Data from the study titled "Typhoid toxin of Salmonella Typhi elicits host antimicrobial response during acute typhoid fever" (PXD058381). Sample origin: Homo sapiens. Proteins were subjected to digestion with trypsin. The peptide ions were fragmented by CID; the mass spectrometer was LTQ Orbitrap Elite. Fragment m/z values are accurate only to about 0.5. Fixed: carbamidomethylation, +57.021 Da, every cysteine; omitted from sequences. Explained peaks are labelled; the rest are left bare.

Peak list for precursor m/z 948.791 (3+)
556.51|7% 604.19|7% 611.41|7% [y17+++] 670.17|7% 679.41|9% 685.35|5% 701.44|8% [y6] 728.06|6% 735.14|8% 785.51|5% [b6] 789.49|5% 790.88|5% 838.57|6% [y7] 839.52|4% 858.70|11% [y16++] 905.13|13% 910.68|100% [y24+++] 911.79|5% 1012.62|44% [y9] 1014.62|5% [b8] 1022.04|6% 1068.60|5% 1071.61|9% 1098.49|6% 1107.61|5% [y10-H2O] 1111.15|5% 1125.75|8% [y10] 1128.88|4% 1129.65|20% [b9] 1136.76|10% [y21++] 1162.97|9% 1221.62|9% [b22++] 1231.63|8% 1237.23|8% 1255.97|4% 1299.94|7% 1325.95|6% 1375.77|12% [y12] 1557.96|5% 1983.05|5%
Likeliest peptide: N[Deamidated]WRDPDQTDGLGLSYLSSHIANVER (fairly high) / NWRDPDQ[Deamidated]TDGLGLSYLSSHIANVER (very low)
Too few site-determining ions to place the modification firmly.
Elemental formula: C122H186N36O43
Monoisotopic mass: 2843.3474 Da
Matched intensity: 60%
Backbone bonds with an ion: 11 of 24
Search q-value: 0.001
Protein: Gelsolin (GSN, P06396)
Protein's organism: Homo sapiens
Order not fixed by the main ion series: W2-D4, P5-D6, Q7-T8, G10-L13, S14-Y15, I20-N22, V23-R25